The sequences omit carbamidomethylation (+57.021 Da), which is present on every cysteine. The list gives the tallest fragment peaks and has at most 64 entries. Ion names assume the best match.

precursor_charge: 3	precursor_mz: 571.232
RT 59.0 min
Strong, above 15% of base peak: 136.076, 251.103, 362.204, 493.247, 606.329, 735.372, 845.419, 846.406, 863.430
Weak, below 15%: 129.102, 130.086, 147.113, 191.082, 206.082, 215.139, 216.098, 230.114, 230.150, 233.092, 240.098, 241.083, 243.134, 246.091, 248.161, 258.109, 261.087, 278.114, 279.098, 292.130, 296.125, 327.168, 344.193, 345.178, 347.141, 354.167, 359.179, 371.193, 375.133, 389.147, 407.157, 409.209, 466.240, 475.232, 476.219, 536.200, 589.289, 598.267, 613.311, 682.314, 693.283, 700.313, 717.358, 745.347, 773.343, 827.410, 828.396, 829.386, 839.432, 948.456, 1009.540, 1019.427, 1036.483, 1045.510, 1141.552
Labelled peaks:
ion	m/z
y5++	347.141
b4	466.240
b5	613.311
y5	693.283
a6	745.347
b6	773.343
Best candidate: RPPDFCMDPTCCR [90%]
PTMs: only the fixed ones
Theoretical neutral mass: 1710.6735 Da
Share of listed intensity explained: 3%
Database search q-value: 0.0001
Likely interfering peptide: DYQELMNTK (2+), giving y1 147.113, y2 248.161, b2 279.098, y3 362.204, b3 407.157, y4 493.247, b4 536.200, y5 606.329, y6 735.372, y7 863.430

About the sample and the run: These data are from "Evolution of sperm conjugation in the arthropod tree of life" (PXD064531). Sample conditions: organism: Cuerna striata; material: spermatostyles (pooled from several males); extract: SDS-PAGE gel slice, in-gel tryptic digest; fraction: gel slice 2. The peptides come from proteins digested with trypsin. The measurements were made on Orbitrap Fusion Lumos.